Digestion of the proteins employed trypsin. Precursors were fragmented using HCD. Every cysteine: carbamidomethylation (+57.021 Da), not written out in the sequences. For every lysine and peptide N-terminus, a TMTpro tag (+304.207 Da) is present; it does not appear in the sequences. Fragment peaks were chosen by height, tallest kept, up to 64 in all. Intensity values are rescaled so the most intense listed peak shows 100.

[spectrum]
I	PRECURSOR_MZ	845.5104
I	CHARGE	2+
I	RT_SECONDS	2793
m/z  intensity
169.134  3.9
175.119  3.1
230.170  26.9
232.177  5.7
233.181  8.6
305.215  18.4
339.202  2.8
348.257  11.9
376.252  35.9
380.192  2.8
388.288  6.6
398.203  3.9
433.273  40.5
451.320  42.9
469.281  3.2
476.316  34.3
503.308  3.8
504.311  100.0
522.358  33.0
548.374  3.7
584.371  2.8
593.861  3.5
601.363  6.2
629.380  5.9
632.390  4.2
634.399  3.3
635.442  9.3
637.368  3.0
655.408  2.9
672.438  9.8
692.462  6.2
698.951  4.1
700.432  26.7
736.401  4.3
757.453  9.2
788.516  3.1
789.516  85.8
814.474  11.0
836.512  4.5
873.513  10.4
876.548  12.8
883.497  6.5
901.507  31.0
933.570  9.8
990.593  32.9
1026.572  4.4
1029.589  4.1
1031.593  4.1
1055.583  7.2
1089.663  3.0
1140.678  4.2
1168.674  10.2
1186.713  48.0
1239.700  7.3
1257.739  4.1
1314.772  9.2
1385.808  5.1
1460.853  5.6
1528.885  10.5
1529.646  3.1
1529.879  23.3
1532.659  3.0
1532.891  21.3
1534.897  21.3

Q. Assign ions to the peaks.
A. [(451.320, "y1"), (522.358, "y2"), (635.442, "y3"), (692.462, "y4"), (789.516, "y5"), (876.548, "y6"), (933.570, "y7"), (990.593, "y8"), (1089.663, "y9"), (1186.713, "y10"), (593.861, "y10++"), (1257.739, "y11"), (629.380, "y11++"), (1314.772, "y12"), (376.252, "b1"), (433.273, "b2"), (504.311, "b3"), (601.363, "b4"), (700.432, "b5"), (757.453, "b6"), (814.474, "b7"), (901.507, "b8"), (1055.583, "b10"), (1168.674, "b11"), (1239.700, "b12"), (883.497, "b8-H2O"), (348.257, "a1"), (476.316, "a3"), (672.438, "a5"), (873.513, "a8"), (1140.678, "a11"), (836.512, "precursor-H2O++"), (339.202, "int. PGLA"), (398.203, "int. PVGGS"), (305.215, "whole tag")]

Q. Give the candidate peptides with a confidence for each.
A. AGAPVGGSPGLAK
Estimated confidence: firm, 99%

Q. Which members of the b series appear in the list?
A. b1, b2, b3, b4, b5, b6, b7, b8, b10, b11 and b12.

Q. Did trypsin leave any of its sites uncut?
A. None.